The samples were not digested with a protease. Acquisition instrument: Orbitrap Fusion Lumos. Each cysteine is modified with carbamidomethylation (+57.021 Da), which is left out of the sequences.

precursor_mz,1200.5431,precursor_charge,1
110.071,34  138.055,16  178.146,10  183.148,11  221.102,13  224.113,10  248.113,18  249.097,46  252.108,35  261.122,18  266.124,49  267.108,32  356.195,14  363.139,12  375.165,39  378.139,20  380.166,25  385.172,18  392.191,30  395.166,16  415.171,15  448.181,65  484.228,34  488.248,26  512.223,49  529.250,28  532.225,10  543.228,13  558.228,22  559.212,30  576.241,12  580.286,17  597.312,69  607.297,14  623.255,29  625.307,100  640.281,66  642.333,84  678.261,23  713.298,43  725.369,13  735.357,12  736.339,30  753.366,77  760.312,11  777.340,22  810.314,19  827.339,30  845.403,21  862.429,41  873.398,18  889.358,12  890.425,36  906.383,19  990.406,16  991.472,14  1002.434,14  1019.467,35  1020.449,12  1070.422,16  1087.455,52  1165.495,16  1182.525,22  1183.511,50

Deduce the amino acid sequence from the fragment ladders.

The neutral mass of the precursor (m/z 1200.5431, 1+) is 1199.536 Da.

y-ion series, C-terminus onward, starting at 19.018 (water plus a proton):
y 448.181: +429.163 = residues left unassigned
y 576.241: +128.060 = Q
y 713.298: +137.057 = H
y 827.339: +114.041 = N
y 990.406: +163.067 = Y
y 1087.455: +97.049 = P
Intact peptide (MH+) less the final y ion: 113.09 = L/I

From the N-terminus, the b series, with one proton (1.007) as its origin:
b 488.248: +487.241 = residues left unassigned
b 625.307: +137.059 = H
b 753.366: +128.059 = Q
b 890.425: +137.059 = H
b 1019.467: +129.042 = E
Beyond the last b ion, up to the whole peptide (MH+, less water): 163.07 = Y

The spectrum matches LPYNHQHEY, whose calculated mass is 1199.536 Da. The masses do not tell L from I, so that choice is not read from the ladders.

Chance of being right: 99%
Marked peaks: H immonium at 110.07; a2 at 183.15; NH-CO internal at 224.11; HE-H2O internal at 249.10; NH internal at 252.11; PY internal at 261.12; HQ internal at 266.12; HE internal at 267.11; PYN internal at 375.17; NHQ internal at 380.17; QHE internal at 395.17; YNH internal at 415.17; y3 at 448.18; b4 at 488.25; PYNH internal at 512.22; HQHE internal at 532.23; YNHQ internal at 543.23; y4-H2O at 558.23; y4-NH3 at 559.21; y4 at 576.24; a5 at 597.31; b5-H2O at 607.30; b5 at 625.31; PYNHQ internal at 640.28; y5 at 713.30; a6 at 725.37; b6-H2O at 735.36; b6-NH3 at 736.34; b6 at 753.37; PYNHQH internal at 777.34; y6-NH3 at 810.31; y6 at 827.34; a7 at 862.43; b7-NH3 at 873.40; b7 at 890.43; y7 at 990.41; a8 at 991.47; b8-NH3 at 1002.43; b8 at 1019.47; y8-NH3 at 1070.42; y8 at 1087.46; precursor-H2O at 1182.53; precursor-NH3 at 1183.51